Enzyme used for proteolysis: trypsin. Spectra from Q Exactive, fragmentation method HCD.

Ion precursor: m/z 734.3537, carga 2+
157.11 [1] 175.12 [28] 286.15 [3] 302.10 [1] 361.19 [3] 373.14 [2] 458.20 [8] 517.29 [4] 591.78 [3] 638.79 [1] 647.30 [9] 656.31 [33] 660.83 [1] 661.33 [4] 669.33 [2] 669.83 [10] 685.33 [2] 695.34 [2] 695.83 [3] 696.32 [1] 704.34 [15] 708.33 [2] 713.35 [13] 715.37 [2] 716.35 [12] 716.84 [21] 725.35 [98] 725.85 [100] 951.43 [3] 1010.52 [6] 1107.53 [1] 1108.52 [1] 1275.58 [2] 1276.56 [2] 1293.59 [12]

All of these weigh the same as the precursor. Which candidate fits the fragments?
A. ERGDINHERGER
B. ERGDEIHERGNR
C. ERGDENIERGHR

Answer: A, ERGDINHERGER. b and y ions with a match: 13 for A, 8 for B and 8 for C.

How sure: 99%
Assigned peaks: 175.12 y(1) +R | 361.19 y(3) +GE | 517.29 y(4) +R | 1010.52 y(8) | 591.78 y(10)(2+) +GD | 669.83 y(11)(2+) +R | 286.15 b(2) +ER | 458.20 b(4) +GD | 685.33 b(6) +IN | 951.43 b(8) +HE | 1107.53 b(9) +R | 1293.59 b(11) +GE | 647.30 b(11)(2+) | 157.11 y(1)-H2O | 1108.52 y(9)-NH3 | 660.83 y(11)-H2O(2+) | 661.33 y(11)-NH3(2+) | 1275.58 b(11)-H2O | 1276.56 b(11)-NH3 | 638.79 b(11)-NH3(2+) | 725.35 p-H2O(2+) | 725.85 p-NH3(2+)